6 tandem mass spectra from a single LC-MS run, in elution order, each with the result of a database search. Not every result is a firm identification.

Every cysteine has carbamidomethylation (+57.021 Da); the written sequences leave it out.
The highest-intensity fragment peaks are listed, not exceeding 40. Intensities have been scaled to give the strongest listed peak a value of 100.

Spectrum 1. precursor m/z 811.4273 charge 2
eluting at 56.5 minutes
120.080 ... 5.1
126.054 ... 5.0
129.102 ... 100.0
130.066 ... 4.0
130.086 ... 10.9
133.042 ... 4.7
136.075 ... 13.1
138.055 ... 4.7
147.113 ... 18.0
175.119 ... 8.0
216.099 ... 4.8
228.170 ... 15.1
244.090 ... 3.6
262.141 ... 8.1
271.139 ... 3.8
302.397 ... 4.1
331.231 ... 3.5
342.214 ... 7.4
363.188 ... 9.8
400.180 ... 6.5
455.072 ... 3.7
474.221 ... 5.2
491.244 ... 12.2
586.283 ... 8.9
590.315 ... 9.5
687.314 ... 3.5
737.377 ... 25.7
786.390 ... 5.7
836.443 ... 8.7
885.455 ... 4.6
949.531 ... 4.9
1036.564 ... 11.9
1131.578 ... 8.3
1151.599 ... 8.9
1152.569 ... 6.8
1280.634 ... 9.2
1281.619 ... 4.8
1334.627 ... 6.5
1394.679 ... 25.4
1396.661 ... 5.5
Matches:
- VKNEDSLVFVQTDK (99%)
Peak labels:
120.080 ... 5.1 F immonium
126.054 ... 5.0 ?
129.102 ... 100.0 y1-H2O
130.066 ... 4.0 ?
130.086 ... 10.9 y1-NH3
133.042 ... 4.7 ?
136.075 ... 13.1 ?
138.055 ... 4.7 ?
147.113 ... 18.0 y1
175.119 ... 8.0 ?
216.099 ... 4.8 ?
228.170 ... 15.1 b2
244.090 ... 3.6 ?
262.141 ... 8.1 y2
271.139 ... 3.8 ?
302.397 ... 4.1 ?
331.231 ... 3.5 ?
342.214 ... 7.4 b3
363.188 ... 9.8 y3
400.180 ... 6.5 ?
455.072 ... 3.7 ?
474.221 ... 5.2 y4-NH3
491.244 ... 12.2 y4
586.283 ... 8.9 b5
590.315 ... 9.5 y5
687.314 ... 3.5 ?
737.377 ... 25.7 y6
786.390 ... 5.7 b7
836.443 ... 8.7 y7
885.455 ... 4.6 b8
949.531 ... 4.9 y8
1036.564 ... 11.9 y9
1131.578 ... 8.3 ?
1151.599 ... 8.9 y10
1152.569 ... 6.8 ?
1280.634 ... 9.2 y11
1281.619 ... 4.8 ?
1334.627 ... 6.5 ?
1394.679 ... 25.4 y12
1396.661 ... 5.5 ?

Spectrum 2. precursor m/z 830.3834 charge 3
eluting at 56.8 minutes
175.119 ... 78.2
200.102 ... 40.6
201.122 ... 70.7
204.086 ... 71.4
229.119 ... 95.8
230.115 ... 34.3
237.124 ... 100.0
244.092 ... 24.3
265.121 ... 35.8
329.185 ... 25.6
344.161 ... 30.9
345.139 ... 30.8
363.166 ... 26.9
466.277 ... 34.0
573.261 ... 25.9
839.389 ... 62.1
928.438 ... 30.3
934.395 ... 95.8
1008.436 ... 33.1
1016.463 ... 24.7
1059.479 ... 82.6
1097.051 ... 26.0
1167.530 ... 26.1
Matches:
- IDTQDIEASHYRGYGN(deam)SDYKR (55%)
- IDTQ(deam)DIEASHYRGYGNSDYKR (20%)
- IDTQDIEASHYRGYGNSDYKR picked at isotope +1 (5%)
Peak labels, assuming the first:
175.119 ... 78.2 y1
200.102 ... 40.6 ?
201.122 ... 70.7 a2
204.086 ... 71.4 ?
229.119 ... 95.8 b2
230.115 ... 34.3 ?
237.124 ... 100.0 ?
244.092 ... 24.3 ?
265.121 ... 35.8 ?
329.185 ... 25.6 ?
344.161 ... 30.9 ?
345.139 ... 30.8 int DTQ
363.166 ... 26.9 ?
466.277 ... 34.0 y3
573.261 ... 25.9 b5
839.389 ... 62.1 ?
928.438 ... 30.3 ?
934.395 ... 95.8 ?
1008.436 ... 33.1 ?
1016.463 ... 24.7 y17^2
1059.479 ... 82.6 ?
1097.051 ... 26.0 ?
1167.530 ... 26.1 ?

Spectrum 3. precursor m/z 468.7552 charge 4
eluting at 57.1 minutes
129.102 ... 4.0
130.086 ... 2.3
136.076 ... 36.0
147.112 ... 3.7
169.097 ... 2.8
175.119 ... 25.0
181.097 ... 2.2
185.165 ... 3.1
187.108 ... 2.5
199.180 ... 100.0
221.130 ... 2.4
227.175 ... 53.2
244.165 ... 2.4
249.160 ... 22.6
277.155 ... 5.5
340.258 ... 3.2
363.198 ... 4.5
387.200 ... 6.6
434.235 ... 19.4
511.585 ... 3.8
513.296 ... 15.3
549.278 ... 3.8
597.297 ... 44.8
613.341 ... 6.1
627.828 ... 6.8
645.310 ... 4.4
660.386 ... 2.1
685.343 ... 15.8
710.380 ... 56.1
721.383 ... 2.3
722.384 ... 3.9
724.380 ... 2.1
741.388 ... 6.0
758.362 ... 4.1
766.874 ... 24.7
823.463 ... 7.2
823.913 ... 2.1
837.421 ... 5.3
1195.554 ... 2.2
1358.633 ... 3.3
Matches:
- LLIYDNN(deam)KRPSGIPDR (55%)
- LLIYDN(deam)NKRPSGIPDR (40%)
Peak labels, assuming the first:
129.102 ... 4.0 ?
130.086 ... 2.3 ?
136.076 ... 36.0 Y immonium
147.112 ... 3.7 ?
169.097 ... 2.8 ?
175.119 ... 25.0 y1
181.097 ... 2.2 ?
185.165 ... 3.1 ?
187.108 ... 2.5 ?
199.180 ... 100.0 a2
221.130 ... 2.4 ?
227.175 ... 53.2 b2
244.165 ... 2.4 ?
249.160 ... 22.6 int IY-CO
277.155 ... 5.5 int IY
340.258 ... 3.2 b3
363.198 ... 4.5 ?
387.200 ... 6.6 y3
434.235 ... 19.4 ?
511.585 ... 3.8 y13^3
513.296 ... 15.3 y9^2
549.278 ... 3.8 y14^3
597.297 ... 44.8 ?
613.341 ... 6.1 ?
627.828 ... 6.8 y11^2
645.310 ... 4.4 ?
660.386 ... 2.1 ?
685.343 ... 15.8 y12^2
710.380 ... 56.1 ?
721.383 ... 2.3 ?
722.384 ... 3.9 ?
724.380 ... 2.1 ?
741.388 ... 6.0 y7
758.362 ... 4.1 y13-NH3^2
766.874 ... 24.7 y13^2
823.463 ... 7.2 ?
823.913 ... 2.1 ?
837.421 ... 5.3 ?
1195.554 ... 2.2 ?
1358.633 ... 3.3 ?

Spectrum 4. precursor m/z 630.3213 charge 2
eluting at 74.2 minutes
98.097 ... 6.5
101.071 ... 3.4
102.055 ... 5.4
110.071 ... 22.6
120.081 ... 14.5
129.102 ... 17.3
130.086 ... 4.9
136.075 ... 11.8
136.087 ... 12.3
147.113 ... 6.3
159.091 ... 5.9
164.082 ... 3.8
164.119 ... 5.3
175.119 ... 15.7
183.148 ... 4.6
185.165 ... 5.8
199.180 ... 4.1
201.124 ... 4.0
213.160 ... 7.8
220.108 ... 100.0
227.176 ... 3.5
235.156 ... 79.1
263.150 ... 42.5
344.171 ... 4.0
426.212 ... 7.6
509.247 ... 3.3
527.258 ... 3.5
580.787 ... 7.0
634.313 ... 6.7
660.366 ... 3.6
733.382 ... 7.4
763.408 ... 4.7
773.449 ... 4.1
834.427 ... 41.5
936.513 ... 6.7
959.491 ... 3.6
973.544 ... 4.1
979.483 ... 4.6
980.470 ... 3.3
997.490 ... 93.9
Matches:
- (+26)-VHYTVCIWR (40%)
Peak labels:
98.097 ... 6.5 a1
101.071 ... 3.4 ?
102.055 ... 5.4 ?
110.071 ... 22.6 H immonium
120.081 ... 14.5 ?
129.102 ... 17.3 ?
130.086 ... 4.9 ?
136.075 ... 11.8 Y immonium
136.087 ... 12.3 ?
147.113 ... 6.3 ?
159.091 ... 5.9 W immonium
164.082 ... 3.8 ?
164.119 ... 5.3 ?
175.119 ... 15.7 y1
183.148 ... 4.6 ?
185.165 ... 5.8 ?
199.180 ... 4.1 ?
201.124 ... 4.0 int TV
213.160 ... 7.8 ?
220.108 ... 100.0 ?
227.176 ... 3.5 ?
235.156 ... 79.1 a2
263.150 ... 42.5 b2
344.171 ... 4.0 y2-NH3
426.212 ... 7.6 b3
509.247 ... 3.3 b4-H2O
527.258 ... 3.5 b4
580.787 ... 7.0 ?
634.313 ... 6.7 y4
660.366 ... 3.6 ?
733.382 ... 7.4 y5
763.408 ... 4.7 ?
773.449 ... 4.1 ?
834.427 ... 41.5 y6
936.513 ... 6.7 ?
959.491 ... 3.6 ?
973.544 ... 4.1 ?
979.483 ... 4.6 y7-H2O
980.470 ... 3.3 y7-NH3
997.490 ... 93.9 y7

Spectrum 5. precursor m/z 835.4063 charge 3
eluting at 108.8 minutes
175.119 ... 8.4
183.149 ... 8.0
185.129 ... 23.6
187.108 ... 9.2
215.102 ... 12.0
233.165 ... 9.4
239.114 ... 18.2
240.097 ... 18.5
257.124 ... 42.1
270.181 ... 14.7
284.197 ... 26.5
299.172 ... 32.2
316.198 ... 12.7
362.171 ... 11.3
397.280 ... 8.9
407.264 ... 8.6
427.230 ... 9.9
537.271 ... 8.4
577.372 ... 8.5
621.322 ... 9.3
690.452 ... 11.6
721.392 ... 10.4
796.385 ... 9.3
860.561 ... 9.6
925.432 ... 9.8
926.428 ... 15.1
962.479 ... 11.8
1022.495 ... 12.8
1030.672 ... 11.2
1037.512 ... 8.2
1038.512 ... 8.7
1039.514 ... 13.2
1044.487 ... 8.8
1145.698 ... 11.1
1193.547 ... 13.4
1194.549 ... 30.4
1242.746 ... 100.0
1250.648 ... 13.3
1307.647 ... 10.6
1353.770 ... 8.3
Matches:
- GVLFFQGDREWFWDLATGTMK (90%)
Peak labels:
175.119 ... 8.4 ?
183.149 ... 8.0 ?
185.129 ... 23.6 ?
187.108 ... 9.2 ?
215.102 ... 12.0 ?
233.165 ... 9.4 ?
239.114 ... 18.2 ?
240.097 ... 18.5 ?
257.124 ... 42.1 ?
270.181 ... 14.7 b3
284.197 ... 26.5 ?
299.172 ... 32.2 ?
316.198 ... 12.7 ?
362.171 ... 11.3 y3-NH3
397.280 ... 8.9 ?
407.264 ... 8.6 ?
427.230 ... 9.9 ?
537.271 ... 8.4 y5
577.372 ... 8.5 ?
621.322 ... 9.3 ?
690.452 ... 11.6 ?
721.392 ... 10.4 y7
796.385 ... 9.3 ?
860.561 ... 9.6 ?
925.432 ... 9.8 ?
926.428 ... 15.1 ?
962.479 ... 11.8 ?
1022.495 ... 12.8 y9
1030.672 ... 11.2 ?
1037.512 ... 8.2 ?
1038.512 ... 8.7 ?
1039.514 ... 13.2 ?
1044.487 ... 8.8 y17^2
1145.698 ... 11.1 ?
1193.547 ... 13.4 ?
1194.549 ... 30.4 ?
1242.746 ... 100.0 ?
1250.648 ... 13.3 ?
1307.647 ... 10.6 ?
1353.770 ... 8.3 ?

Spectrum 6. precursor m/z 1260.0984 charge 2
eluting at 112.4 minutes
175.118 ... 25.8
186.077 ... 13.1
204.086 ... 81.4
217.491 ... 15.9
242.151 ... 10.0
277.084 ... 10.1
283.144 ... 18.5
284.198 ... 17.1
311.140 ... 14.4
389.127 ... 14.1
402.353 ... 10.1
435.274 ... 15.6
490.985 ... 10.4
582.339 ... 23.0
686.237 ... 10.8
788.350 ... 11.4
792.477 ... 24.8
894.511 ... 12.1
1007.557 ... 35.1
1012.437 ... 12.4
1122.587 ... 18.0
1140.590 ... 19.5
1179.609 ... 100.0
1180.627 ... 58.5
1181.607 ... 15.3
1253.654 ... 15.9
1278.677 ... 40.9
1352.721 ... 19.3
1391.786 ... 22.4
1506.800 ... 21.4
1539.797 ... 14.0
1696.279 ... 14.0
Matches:
- FYTEDGNWDLVGN(deam)NTPIFFIR (90%)
Peak labels:
175.118 ... 25.8 y1
186.077 ... 13.1 ?
204.086 ... 81.4 ?
217.491 ... 15.9 ?
242.151 ... 10.0 ?
277.084 ... 10.1 ?
283.144 ... 18.5 a2
284.198 ... 17.1 ?
311.140 ... 14.4 b2
389.127 ... 14.1 ?
402.353 ... 10.1 ?
435.274 ... 15.6 y3
490.985 ... 10.4 ?
582.339 ... 23.0 y4
686.237 ... 10.8 ?
788.350 ... 11.4 ?
792.477 ... 24.8 y6
894.511 ... 12.1 ?
1007.557 ... 35.1 y8
1012.437 ... 12.4 ?
1122.587 ... 18.0 y9
1140.590 ... 19.5 ?
1179.609 ... 100.0 y10
1180.627 ... 58.5 ?
1181.607 ... 15.3 ?
1253.654 ... 15.9 ?
1278.677 ... 40.9 y11
1352.721 ... 19.3 ?
1391.786 ... 22.4 y12
1506.800 ... 21.4 y13
1539.797 ... 14.0 ?
1696.279 ... 14.0 ?

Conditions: Source organism: Homo sapiens. The sample: material: wound fluid; clinical group: fingertip amputation wound; treatment: silicone finger cap. The sample was digested using trypsin. Instrument: Q Exactive HF.